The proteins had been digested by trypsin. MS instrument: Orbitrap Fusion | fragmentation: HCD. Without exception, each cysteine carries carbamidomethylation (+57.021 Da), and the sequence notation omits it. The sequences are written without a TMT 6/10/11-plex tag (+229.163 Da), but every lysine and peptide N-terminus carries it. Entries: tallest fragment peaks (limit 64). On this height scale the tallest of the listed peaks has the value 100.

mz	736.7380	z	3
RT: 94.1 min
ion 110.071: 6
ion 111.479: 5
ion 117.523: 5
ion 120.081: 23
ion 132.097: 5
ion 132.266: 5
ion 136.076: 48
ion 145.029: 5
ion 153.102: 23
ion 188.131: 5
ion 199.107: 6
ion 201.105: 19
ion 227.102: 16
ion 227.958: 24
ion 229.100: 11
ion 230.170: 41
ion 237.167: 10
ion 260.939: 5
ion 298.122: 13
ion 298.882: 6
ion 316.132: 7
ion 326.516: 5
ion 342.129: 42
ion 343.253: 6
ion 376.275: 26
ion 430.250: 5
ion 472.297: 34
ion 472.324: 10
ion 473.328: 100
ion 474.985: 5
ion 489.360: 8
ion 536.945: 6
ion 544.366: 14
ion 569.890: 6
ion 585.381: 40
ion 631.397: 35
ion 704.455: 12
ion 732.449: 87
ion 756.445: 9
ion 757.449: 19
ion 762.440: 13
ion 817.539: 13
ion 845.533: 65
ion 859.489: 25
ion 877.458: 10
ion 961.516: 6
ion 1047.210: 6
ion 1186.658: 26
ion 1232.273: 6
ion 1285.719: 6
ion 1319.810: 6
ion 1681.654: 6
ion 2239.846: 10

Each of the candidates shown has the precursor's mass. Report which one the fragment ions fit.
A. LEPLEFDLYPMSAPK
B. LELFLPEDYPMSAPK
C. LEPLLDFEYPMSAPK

LELFLPEDYPMSAPK, candidate B.

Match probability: 0.99
Explained peaks: 376.275 -> y1; 473.328 -> y2; 237.167 -> y2++; 544.366 -> y3; 631.397 -> y4; 762.440 -> y5; 859.489 -> y6; 430.250 -> y6++; 343.253 -> b1; 472.297 -> b2; 585.381 -> b3; 732.449 -> b4; 845.533 -> b5; 1186.658 -> b8; 704.455 -> a4; 817.539 -> a5; 199.107 -> PE-CO internal; 201.105 -> PM-CO internal; 227.102 -> PE internal; 229.100 -> PM internal; 298.122 -> PMS-H2O internal; 316.132 -> PMS internal; 342.129 -> PED internal; 120.081 -> immonium F; 136.076 -> immonium Y; 230.170 -> cleaved tag